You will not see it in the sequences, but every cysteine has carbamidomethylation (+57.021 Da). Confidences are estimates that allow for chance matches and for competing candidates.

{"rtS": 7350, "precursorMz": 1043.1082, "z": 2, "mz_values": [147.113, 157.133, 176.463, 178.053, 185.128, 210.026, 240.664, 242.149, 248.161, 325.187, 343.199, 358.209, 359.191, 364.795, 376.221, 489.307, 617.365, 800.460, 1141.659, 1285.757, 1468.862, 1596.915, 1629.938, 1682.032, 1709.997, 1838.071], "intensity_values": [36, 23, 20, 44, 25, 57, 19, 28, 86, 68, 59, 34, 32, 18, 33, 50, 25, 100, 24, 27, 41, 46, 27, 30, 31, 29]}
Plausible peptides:
* ITQISTRPPTFLLQLQTK (prob. 90%)
Molecular formula: C95H161N25O27
Calculated mass: 2084.1994 Da
Precursor error: +1.2 ppm
Intensity explained: 74%
Cleavages seen: 8 of 17
Protein match: GTP-binding protein-like protein (LtaPh_2602600, A0A640KJ98)
Location: 544-561
Protein's organism: Leishmania tarentolae
Observed mass: 2084.202 Da
Ions assigned: 147.113 = y1; 242.149 = internal QI; 248.161 = y2; 325.187 = b3-H2O; 343.199 = b3; 358.209 = y3-H2O; 359.191 = y3-NH3; 376.221 = y3; 489.307 = y4; 617.365 = y5; 800.460 = b7; 1285.757 = y11; 1468.862 = b13; 1596.915 = b14; 1629.938 = y14; 1709.997 = b15; 1838.071 = b16

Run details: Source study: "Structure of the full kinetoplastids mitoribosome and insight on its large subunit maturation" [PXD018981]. The study covers Leishmania tarentolae and Trypanosoma cruzi cruzi. Proteolytic enzyme: trypsin. Run on Q Exactive, fragmented with HCD.